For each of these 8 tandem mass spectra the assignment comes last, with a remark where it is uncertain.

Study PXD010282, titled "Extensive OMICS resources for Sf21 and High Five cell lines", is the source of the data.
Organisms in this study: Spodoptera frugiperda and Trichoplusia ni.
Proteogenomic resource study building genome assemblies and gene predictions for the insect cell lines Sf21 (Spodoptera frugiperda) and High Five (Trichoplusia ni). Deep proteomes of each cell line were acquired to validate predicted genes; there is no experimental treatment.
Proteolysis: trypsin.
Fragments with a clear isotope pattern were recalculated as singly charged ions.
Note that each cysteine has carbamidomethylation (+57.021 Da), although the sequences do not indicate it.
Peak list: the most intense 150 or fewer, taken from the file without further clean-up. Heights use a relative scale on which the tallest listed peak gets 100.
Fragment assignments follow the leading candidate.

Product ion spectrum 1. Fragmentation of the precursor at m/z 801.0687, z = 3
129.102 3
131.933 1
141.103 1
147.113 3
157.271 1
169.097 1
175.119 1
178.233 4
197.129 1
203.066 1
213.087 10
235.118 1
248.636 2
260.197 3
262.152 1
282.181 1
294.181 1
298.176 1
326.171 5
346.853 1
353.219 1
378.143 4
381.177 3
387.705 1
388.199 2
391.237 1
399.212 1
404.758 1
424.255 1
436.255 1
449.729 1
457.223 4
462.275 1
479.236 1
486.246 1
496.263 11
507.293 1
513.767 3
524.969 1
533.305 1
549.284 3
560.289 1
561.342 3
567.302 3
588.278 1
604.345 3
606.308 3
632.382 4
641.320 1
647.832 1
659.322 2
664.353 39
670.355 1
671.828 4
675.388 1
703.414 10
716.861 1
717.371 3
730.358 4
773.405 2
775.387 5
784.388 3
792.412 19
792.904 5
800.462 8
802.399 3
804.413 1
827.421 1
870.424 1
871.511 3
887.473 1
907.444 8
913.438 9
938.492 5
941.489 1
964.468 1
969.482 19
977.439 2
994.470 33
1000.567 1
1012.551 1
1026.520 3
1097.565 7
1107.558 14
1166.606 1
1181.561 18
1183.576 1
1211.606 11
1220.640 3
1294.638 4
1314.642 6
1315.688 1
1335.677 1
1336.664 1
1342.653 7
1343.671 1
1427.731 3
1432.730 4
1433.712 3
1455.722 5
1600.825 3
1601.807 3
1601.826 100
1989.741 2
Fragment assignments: 175.12 [y1 +R] | 262.15 [y2 +S] | 399.21 [y3 +H] | 496.26 [y4 +P] | 248.64 [y4(2+)] | 567.30 [y5 +A] | 664.35 [y6 +P] | 792.41 [y7 +Q] | 907.44 [y8 +D] | 994.47 [y9 +S] | 1107.56 [y10 +L] | 1220.64 [y11 +L] | 1335.68 [y12 +D] | 1432.73 [y13 +P] | 716.86 [y13(2+)] | 1600.83 [y15 +PA] | 1012.55 [y20(2+)] | 197.13 [b2 +VP] | 378.14 [b3 +T(ph)] | 588.28 [b5 +PL] | 659.32 [b6 +A] | 730.36 [b7 +A] | 969.48 [b10 +APA] | 1181.56 [b12 +PD] | 1294.64 [b13 +L] | 479.24 [y4-17] | 549.28 [y5-18] | 775.39 [y7-17] | 387.71 [y7-18(2+)] | 388.20 [y7-17(2+)] | 977.44 [y9-17] | 827.42 [y16-18(2+)] | 561.34 [b6-98] | 641.32 [b6-18] | 632.38 [b7-98] | 703.41 [b8-98] | 871.51 [b10-98] | 560.29 [a5] | 941.49 [a10] | 141.10 [internal AP-28] | 169.10 [internal AP] | 203.07 [internal SD] | 213.09 [internal PD] | 235.12 [internal PH] | 282.18 [internal PLA] | 326.17 [internal PDL] | 353.22 [internal PLAA] | 381.18 [internal PAPD] | 424.26 [internal PLAAA]
Sequences that fit: {"VPT(ph)PLAAAPAPDLLSDQPAPHSR": "95%"}
Elemental formula: C103H166N29O35P
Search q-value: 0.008
From protein: Microtubule-associated protein 1A-like (LOC113508695, A0A7E5X2Y6)

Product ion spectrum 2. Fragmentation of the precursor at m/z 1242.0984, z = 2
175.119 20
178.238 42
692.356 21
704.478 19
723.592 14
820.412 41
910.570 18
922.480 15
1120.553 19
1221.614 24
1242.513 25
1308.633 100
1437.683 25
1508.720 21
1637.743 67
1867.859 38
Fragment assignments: 175.12 [y1 +R] | 692.36 [y6] | 820.41 [y7 +Q] | 1120.55 [y10 +QTA] | 1221.61 [y11 +T] | 1308.63 [y12 +S] | 1437.68 [y13 +E] | 1508.72 [y14 +A] | 1637.74 [y15 +E] | 1867.86 [y17 +TE]
Sequences that fit: {"LLATSETEEAESTQTAQTTLSDR picked at isotope +1": "90%"}
Elemental formula: C100H168N28O45
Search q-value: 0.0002
From protein: Unconventional myosin-XVIIIa isoform X1 (LOC113493528, A0A7E5VGE2)

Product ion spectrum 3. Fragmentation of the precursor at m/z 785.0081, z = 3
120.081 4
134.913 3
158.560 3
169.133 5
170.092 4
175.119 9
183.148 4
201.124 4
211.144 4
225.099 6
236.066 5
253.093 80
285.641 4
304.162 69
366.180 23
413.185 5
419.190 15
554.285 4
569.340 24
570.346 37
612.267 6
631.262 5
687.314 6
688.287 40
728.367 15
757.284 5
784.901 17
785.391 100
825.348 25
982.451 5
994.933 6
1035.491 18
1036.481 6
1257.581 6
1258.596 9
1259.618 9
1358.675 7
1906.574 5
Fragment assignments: 175.12 [y1 +R] | 304.16 [y2 +E] | 419.19 [y3 +D] | 631.26 [y5 +PN(deam)] | 688.29 [y6 +G] | 825.35 [y7 +H] | 413.19 [y7(2+)] | 1035.49 [y9 +PL] | 253.09 [b2 +DH] | 366.18 [b3 +I] | 225.10 [a2] | 183.15 [internal PL-28] | 211.14 [internal PL] | 120.08 [Imm-F]
Sequences that fit: {"DHINMMGFSGNNPLHGPN(deam)DER": "90%"}
Elemental formula: C97H145N31O34S2
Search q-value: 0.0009
From protein: Purine nucleoside phosphorylase (LOC113496055, A0A7E5VS26)

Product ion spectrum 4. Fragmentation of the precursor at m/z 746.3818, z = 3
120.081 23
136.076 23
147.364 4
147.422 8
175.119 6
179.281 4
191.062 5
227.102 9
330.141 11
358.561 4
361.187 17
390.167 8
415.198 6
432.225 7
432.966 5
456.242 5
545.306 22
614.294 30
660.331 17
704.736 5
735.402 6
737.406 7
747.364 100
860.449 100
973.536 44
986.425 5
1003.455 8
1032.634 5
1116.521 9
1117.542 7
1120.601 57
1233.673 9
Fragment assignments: 175.12 [y1 +R] | 361.19 [y3 +GE] | 432.23 [y4 +A] | 545.31 [y5 +L] | 660.33 [y6 +D] | 860.45 [y8 +IS] | 973.54 [y9 +L] | 1120.60 [y10 +F] | 1233.67 [y11 +I] | 330.14 [b3 +SNQ] | 614.29 [b6 +VNA] | 1003.46 [b9 +PEY] | 1116.52 [b10 +I] | 415.20 [y4-17] | 986.43 [b9-17] | 227.10 [internal PE] | 390.17 [internal PEY] | 120.08 [Imm-F] | 136.08 [Imm-Y]
Sequences that fit: {"SNQVNAPEYIFLISDLAGER picked at isotope +1": "99%"}
Elemental formula: C99H154N26O33
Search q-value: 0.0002

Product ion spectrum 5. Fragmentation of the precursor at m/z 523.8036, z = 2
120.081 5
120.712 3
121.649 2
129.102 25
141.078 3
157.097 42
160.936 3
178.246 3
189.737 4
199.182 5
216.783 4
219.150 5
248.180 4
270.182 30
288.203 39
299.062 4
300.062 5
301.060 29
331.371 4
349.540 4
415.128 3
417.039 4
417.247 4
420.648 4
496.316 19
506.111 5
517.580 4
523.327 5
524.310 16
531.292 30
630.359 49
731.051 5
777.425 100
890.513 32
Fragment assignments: 288.20 [y2 +LR] | 531.29 [y4 +QD] | 630.36 [y5 +V] | 777.43 [y6 +F] | 890.51 [y7 +L] | 157.10 [b1 +(carb)-L] | 270.18 [b2 +L] | 417.25 [b3 +F] | 129.10 [a1] | 120.08 [Imm-F]
Sequences that fit: {"(carb)-LLFVQDLR": "90%"}
Elemental formula: C48H79N13O13
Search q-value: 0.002

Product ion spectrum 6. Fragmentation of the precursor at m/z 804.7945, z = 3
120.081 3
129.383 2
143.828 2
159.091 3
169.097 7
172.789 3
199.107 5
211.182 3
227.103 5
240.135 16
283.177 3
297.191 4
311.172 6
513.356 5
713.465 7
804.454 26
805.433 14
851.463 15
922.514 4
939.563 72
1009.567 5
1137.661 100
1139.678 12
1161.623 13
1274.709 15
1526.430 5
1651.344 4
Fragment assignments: 513.36 [y4] | 713.47 [y6 +TV] | 939.56 [y8 +PE] | 1137.66 [y10 +PT] | 169.10 [b2 +AP] | 240.14 [b3 +A] | 311.17 [b4 +A] | 1161.62 [b13] | 1274.71 [b14 +I] | 283.18 [a4] | 804.45 [precursor(3+)] | 199.11 [internal PT] | 227.10 [internal PE] | 297.19 [internal PAK]
Sequences that fit: {"APAAPAKLPTGDAIPTPETVPLRK picked at isotope +1": "90%"}
Elemental formula: C109H183N29O32
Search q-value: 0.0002

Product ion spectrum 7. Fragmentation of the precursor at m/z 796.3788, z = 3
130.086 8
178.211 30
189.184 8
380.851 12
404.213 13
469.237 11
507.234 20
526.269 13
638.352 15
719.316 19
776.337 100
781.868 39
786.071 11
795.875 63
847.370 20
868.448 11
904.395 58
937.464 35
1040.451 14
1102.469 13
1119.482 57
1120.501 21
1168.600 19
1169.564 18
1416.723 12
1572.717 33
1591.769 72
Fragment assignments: 507.23 [y4] | 719.32 [y6 +PD] | 776.34 [y7 +G] | 847.37 [y8 +A] | 904.40 [y9 +G] | 1119.48 [y12 +GGT] | 638.35 [b7] | 868.45 [b9 +TE] | 1169.56 [b12 +SVN(deam)] | 1102.47 [y12-17] | 937.46 [b10-18]
Sequences that fit: {"IPAGEAVTESVN(deam)VGGTGAGPDATCR": "55%", "IPAGEAVTESVNVGGTGAGPDATCR picked at isotope +1": "35%"}
Deamidation and a 13C precursor both add about 1 Da.
From protein: Sorting nexin-17 (LOC113502004, A0A7E5WEP8)

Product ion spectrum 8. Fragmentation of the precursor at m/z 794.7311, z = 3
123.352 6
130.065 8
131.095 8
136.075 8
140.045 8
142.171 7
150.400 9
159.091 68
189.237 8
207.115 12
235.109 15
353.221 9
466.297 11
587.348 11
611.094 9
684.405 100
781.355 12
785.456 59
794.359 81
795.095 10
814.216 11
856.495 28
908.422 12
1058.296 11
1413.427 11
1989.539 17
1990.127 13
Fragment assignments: 587.35 [y5] | 684.41 [y6 +P] | 785.46 [y7 +T] | 856.50 [y8 +A] | 235.11 [b2 +YA] | 908.42 [b8] | 207.12 [a2] | 136.08 [Imm-Y] | 159.09 [Imm-W]
Sequences that fit: {"YAEVM(ox)GIQVDESWATPAQQLK picked at isotope +2": "90%"}
Elemental formula: C105H162N26O35S
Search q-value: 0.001
From protein: 39S ribosomal protein L48, mitochondrial (LOC113497204, A0A7E5VWE3)